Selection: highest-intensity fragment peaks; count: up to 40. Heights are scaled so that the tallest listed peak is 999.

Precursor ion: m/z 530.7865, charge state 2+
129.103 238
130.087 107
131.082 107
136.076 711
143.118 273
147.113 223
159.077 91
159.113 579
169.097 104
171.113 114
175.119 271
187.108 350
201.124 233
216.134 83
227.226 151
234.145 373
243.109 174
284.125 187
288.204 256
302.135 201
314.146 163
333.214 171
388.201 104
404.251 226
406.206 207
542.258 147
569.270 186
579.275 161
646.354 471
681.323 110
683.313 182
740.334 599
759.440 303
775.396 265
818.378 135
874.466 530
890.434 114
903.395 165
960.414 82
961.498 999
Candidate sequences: {"VSDLNQAVSK": "99%"}
Modifications: none
Elemental formula: C44H77N13O17
Precursor error: +2.3 ppm
Bond coverage: 8 of 9
Observed mass: 1059.558 Da
Fragment annotation: y1-H2O+ = 129.103, y1-NH3+ = 130.087, int AV-CO = 143.118, y1+ = 147.113, a2+ = 159.113, b2-H2O+ = 169.097, int AV = 171.113, b2+ = 187.108, y2-H2O+ = 216.134, y2+ = 234.145, int NQ = 243.109, b3-H2O+ = 284.125, b3+ = 302.135, int NQA = 314.146, y3+ = 333.214, y4+ = 404.251, y6+ = 646.354, y7+ = 759.440, y8+ = 874.466, y9+ = 961.498

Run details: The analysed material came from Danio rerio. Digestion protease: trypsin. Fragmentation was done with HCD.